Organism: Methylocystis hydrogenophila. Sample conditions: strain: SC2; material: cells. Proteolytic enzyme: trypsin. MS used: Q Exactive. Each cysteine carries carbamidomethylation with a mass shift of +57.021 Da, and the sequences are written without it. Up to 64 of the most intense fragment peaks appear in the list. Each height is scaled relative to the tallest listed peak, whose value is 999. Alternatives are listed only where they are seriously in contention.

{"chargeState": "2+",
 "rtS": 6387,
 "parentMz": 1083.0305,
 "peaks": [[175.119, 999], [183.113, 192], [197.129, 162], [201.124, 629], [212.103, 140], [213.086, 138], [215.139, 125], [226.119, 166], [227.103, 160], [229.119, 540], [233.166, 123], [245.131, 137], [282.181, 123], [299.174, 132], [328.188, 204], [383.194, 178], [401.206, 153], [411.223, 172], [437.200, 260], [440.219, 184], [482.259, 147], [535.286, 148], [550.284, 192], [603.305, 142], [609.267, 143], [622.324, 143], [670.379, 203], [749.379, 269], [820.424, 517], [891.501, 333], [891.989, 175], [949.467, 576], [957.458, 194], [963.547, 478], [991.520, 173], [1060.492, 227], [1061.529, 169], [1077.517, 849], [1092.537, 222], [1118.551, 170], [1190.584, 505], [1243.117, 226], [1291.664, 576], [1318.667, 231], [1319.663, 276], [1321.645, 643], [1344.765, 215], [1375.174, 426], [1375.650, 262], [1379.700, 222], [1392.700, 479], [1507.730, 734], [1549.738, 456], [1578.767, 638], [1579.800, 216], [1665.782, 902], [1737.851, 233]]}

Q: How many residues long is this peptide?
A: 20 residues.

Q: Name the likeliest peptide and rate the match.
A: EVVTASADTTLQEAAQLMMR - almost certain

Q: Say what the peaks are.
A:
  175.119 y1
  197.129 internal TL-H2O
  201.124 a2
  215.139 internal TL
  229.119 b2
  245.131 internal LM
  328.188 b3
  411.223 b4-H2O
  437.200 y3
  482.259 b5-H2O
  550.284 y4
  749.379 y6
  820.424 y7
  949.467 y8
  957.458 b10-H2O
  1060.492 y9-NH3
  1077.517 y9
  1291.664 y11
  1392.700 y12
  1507.730 y13
  1578.767 y14
  1665.782 y15

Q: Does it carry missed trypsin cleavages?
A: Missed cleavages: none.

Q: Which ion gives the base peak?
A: m/z 175.119 is assigned as y1, that is, the last residue (R), charge 1+.

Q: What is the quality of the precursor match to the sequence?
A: The calculated m/z is 1083.0325, so the error is -1.8 ppm.

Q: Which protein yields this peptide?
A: CBS domain-containing protein (F7D13_02360, A0ABX6EDL0, Methylocystis rosea), residues 13 to 32.